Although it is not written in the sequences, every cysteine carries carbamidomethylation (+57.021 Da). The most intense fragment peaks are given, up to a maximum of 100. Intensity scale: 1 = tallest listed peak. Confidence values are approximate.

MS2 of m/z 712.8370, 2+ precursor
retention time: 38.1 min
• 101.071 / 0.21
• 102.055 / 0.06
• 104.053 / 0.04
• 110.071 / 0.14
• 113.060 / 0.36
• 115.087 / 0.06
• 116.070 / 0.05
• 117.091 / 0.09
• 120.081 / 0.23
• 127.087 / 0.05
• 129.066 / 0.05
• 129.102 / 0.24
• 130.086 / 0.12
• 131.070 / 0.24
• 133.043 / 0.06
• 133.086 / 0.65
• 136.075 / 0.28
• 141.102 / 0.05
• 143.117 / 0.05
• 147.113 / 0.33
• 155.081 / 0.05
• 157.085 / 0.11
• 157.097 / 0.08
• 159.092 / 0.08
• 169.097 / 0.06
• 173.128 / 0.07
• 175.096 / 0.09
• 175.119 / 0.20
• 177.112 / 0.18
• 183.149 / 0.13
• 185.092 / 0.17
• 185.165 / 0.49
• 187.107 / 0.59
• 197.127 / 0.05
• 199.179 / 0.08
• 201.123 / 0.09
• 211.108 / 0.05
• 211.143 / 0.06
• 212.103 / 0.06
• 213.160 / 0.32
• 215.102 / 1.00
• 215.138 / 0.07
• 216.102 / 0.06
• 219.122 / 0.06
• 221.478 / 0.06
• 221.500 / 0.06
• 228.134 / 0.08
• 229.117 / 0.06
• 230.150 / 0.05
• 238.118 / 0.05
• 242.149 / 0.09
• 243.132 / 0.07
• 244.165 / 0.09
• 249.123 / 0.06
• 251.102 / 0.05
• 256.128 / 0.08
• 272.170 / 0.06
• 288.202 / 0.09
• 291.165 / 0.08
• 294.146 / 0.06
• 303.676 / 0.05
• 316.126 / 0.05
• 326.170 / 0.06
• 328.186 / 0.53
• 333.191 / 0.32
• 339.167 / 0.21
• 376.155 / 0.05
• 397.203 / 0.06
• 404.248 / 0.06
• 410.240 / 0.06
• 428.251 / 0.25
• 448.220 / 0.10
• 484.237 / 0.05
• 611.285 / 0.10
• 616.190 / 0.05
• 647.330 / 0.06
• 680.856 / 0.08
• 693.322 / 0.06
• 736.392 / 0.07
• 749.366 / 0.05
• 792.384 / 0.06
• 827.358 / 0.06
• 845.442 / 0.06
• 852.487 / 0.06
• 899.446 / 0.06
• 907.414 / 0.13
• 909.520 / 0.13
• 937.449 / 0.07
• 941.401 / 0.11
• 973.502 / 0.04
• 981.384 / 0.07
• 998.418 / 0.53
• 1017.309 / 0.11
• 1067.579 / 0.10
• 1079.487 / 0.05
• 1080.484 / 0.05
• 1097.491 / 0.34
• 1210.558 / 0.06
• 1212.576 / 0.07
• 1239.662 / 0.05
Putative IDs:
#1 DVIVGNTDYDWK, firm
Mods: none; Chemical formula: C64H93N15O22; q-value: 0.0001; Taxon: Homo sapiens; Neutral mass: 1423.659 Da; Order not fixed by the main ion series: D1-V2, T7-D8
What each peak is: 129.102 (y1-H2O); 130.086 (y1-NH3); 136.075 (imm(Y)); 147.113 (y1); 159.092 (imm(W)); 187.107 (a2); 215.102 (b2); 328.186 (b3); 333.191 (y2); 448.220 (y3); 611.285 (y4); 827.358 (y6); 941.401 (y7); 981.384 (y8-NH3); 998.418 (y8); 1079.487 (y9-H2O); 1080.484 (y9-H2O iso1); 1097.491 (y9); 1210.558 (y10)

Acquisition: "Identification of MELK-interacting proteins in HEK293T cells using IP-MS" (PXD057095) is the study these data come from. This sample is of Homo sapiens origin. Sample conditions: strain: HEK293T; material: cell lysate; extract: anti-FLAG immunoprecipitate, 3×FLAG peptide eluate; time: 48 h after transfection. The digest was prepared with trypsin. Instrument = Q Exactive HF; fragmentation = HCD.